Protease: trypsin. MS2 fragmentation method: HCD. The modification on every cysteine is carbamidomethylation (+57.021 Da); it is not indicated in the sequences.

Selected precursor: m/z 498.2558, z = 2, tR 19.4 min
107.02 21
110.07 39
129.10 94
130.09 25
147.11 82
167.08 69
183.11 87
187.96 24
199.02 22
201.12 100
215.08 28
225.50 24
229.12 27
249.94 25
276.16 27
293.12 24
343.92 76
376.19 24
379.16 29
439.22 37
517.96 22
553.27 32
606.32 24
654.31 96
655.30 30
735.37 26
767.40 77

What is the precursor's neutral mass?
By the relation M = (m/z − 1.00728) × 2, M is 994.497 Da.

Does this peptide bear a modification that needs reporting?
None to report.

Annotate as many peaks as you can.
* 147.11 = y1
* 276.16 = y2
* 439.22 = y3
* 553.27 = y4
* 654.31 = y5
* 767.40 = y6
* 229.12 = b2
* 129.10 = y1-H2O
* 130.09 = y1-NH3
* 201.12 = a2
* 293.12 = internal YE
* 379.16 = internal TNY

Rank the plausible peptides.
EVITNYEK
Chance of being right: 99%
Other possibilities: none

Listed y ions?
y1, y2, y3, y4, y5 and y6.

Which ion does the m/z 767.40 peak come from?
At m/z 767.40 the ion is y6, which denotes the last 6 residues (ITNYEK), charge 1+.

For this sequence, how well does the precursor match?
The calculated value is m/z 498.2558, and the resulting error is -0.1 ppm.